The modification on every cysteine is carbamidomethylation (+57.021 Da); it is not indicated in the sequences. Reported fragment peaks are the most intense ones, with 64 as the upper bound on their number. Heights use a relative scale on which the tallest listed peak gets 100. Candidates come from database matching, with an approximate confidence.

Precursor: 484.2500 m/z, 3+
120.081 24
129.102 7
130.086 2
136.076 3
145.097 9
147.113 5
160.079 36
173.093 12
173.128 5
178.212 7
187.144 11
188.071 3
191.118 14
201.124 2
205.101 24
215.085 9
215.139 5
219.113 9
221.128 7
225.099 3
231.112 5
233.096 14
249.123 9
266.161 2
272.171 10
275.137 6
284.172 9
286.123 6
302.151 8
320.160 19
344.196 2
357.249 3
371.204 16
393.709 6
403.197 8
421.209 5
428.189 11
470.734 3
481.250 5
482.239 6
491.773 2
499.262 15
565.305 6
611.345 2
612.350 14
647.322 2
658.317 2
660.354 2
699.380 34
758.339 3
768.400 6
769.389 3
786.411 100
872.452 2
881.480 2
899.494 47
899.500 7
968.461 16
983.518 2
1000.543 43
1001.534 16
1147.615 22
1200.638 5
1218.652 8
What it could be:
#1 MTAFTLSSLQSHK [secure]
Chemical formula: C63H103N17O20S | Calculated mass: 1449.7286 Da | Bond coverage: 12 of 12 | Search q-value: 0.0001
Matched peaks: 147.113 (y1) | 284.172 (y2) | 371.204 (y3) | 499.262 (y4) | 612.350 (y5) | 699.380 (y6) | 786.411 (y7) | 393.709 (y7^2) | 899.494 (y8) | 1000.543 (y9) | 1147.615 (y10) | 1218.652 (y11) | 660.354 (y12^2) | 233.096 (b2) | 129.102 (y1-H2O) | 130.086 (y1-NH3) | 266.161 (y2-H2O) | 481.250 (y4-H2O) | 482.239 (y4-NH3) | 768.400 (y7-H2O) | 769.389 (y7-NH3) | 881.480 (y8-H2O) | 983.518 (y9-NH3) | 491.773 (y9-H2O^2) | 565.305 (y10-H2O^2) | 1200.638 (y11-H2O) | 215.085 (b2-H2O) | 286.123 (b3-H2O) | 647.322 (b6-H2O) | 205.101 (a2) | 145.097 (TA-CO internal) | 173.093 (TA internal) | 173.128 (LS-CO internal) | 187.144 (TL-CO internal) | 191.118 (AF-CO internal) | 201.124 (LS internal) | 215.139 (TL internal) | 219.113 (AF internal) | 221.128 (FT-CO internal) | 225.099 (SH internal) | 231.112 (FT-H2O internal) | 249.123 (FT internal) | 302.151 (TAF-H2O internal) | 320.160 (TAF internal) | 421.209 (TAFT internal) | 120.081 (Imm-F)

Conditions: Species in the dataset: Spodoptera frugiperda and Trichoplusia ni. Recorded for this sample: strain: High Five; material: cells; extract: tryptic peptides, high pH reversed-phase prefractionated; method: MaxQuant Andromeda peak list, HCD FTMS. The proteins had been digested by trypsin. Where isotope peaks gave a fragment's charge, it was converted to its singly charged m/z.